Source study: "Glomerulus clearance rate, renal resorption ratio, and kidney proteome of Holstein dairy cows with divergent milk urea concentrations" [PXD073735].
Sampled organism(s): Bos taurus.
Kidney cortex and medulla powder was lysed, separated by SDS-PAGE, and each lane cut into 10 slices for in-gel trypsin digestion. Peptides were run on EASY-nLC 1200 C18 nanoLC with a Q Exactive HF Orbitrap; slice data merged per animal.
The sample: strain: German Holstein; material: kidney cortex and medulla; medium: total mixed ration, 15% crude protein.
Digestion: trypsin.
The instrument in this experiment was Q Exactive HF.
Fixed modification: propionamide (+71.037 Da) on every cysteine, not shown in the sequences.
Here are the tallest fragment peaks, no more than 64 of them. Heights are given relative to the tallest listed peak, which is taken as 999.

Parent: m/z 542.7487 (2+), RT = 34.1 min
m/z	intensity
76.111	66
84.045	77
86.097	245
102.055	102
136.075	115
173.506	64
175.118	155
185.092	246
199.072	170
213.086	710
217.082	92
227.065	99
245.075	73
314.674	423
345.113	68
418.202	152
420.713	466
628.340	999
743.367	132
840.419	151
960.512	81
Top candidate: EDPDPLQDR 0.99
Modifications: none
Molecular formula: C44H69N13O19
Precursor error: -0.4 ppm
Intensity explained: 88%
Backbone bonds with an ion: 5 of 8
From protein: Protein FAM210A (FAM210A, Q05B67)
Residues: 111-119
Order not fixed by the main ion series: E1-D2, P5-L6, Q7-D8
Fragment ions:
mz,ion
84.045,imm E-H2O
86.097,imm L/I
102.055,a1
175.118,y1
185.092,int DP-CO
213.086,int DP
217.082,a2
227.065,b2-H2O
245.075,b2
314.674,y5^2
418.202,y3
420.713,y7^2
628.340,y5
743.367,y6
840.419,y7